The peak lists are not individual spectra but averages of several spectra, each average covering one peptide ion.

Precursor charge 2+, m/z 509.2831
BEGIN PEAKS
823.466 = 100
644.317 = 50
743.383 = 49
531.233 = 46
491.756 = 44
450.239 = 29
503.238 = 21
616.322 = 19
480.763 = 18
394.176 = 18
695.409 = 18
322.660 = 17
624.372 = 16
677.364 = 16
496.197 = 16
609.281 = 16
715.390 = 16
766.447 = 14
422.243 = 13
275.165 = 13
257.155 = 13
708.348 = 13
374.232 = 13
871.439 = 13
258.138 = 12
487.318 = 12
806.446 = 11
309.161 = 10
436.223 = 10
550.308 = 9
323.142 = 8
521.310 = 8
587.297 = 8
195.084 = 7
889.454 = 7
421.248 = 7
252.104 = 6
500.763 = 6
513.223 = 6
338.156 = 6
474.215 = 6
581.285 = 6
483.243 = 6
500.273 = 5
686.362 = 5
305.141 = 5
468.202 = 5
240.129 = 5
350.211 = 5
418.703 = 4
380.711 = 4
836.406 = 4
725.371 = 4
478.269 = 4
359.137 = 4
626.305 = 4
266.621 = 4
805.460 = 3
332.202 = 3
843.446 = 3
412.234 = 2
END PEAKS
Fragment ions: y2 +QK 275.165, y3 +V 374.232, y4 +L 487.318, y5 +H 624.372, y6 +A 695.409, y7 +A 766.447, y8 +G 823.466, y8++ 412.234, y9++ +H 480.763, b2 +GH 195.084, b3 +G 252.104, b4 +A 323.142, b5 +A 394.176, b6 +H 531.233, b7 +L 644.317, b7++ 322.660, b8 +V 743.383, b9 +Q 871.439, b9++ 436.223, y2-H2O 257.155, y2-NH3 258.138, y8-NH3 806.446, b6-H2O 513.223, b7-H2O 626.305, b8-H2O 725.371, a6 503.238, a7 616.322, a8 715.390, a9 843.446, prec-H2O++ 500.273, prec-NH3++ 500.763, internal-HLV 350.211, internal-AHLV 421.248, internal-HLVQ 478.269
Rank 1: GHGAAHLVQK (99%)
Modified residues: none; Chemical formula: C44H72N16O12; Theoretical neutral mass: 1016.5516 Da; Share of listed intensity explained: 69%; Backbone bonds with an ion: 9 of 9; Order taken from the database: none

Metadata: Material from Zea mays was analysed. Which fragmentation method? CID.